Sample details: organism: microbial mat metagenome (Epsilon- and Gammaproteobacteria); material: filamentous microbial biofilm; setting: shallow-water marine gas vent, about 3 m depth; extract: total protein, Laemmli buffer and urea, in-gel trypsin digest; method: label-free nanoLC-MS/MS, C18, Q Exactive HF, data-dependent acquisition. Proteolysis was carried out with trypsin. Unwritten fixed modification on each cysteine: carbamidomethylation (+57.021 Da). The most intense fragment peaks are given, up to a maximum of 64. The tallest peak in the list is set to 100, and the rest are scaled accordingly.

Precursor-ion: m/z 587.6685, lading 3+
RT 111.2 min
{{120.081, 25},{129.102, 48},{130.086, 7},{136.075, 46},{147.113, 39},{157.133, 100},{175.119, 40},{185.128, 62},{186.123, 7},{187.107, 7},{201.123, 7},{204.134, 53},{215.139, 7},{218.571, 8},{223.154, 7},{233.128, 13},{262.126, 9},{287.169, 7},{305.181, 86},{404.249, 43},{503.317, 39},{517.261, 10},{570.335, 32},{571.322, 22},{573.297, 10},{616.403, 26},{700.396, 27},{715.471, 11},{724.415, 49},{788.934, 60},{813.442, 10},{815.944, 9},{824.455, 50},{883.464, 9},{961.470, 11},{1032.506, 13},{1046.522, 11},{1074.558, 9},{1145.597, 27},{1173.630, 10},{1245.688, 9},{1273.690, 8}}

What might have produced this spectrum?
LAEGIRDQYVLVVTGK [0.99]

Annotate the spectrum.
147.113 is y1 | 204.134 is y2 | 305.181 is y3 | 404.249 is y4 | 503.317 is y5 | 616.403 is y6 | 715.471 is y7 | 724.415 is y13++ | 788.934 is y14++ | 824.455 is y15++ | 185.128 is b2 | 883.464 is b8 | 1046.522 is b9 | 1145.597 is b10 | 573.297 is b10++ | 129.102 is y1-H2O | 130.086 is y1-NH3 | 186.123 is y2-H2O | 187.107 is y2-NH3 | 287.169 is y3-H2O | 815.944 is y15-NH3++ | 157.133 is a2 | 201.123 is internal-VT | 136.075 is immonium Y

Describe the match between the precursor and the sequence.
The expected m/z is 587.6684, making the error +0.2 ppm.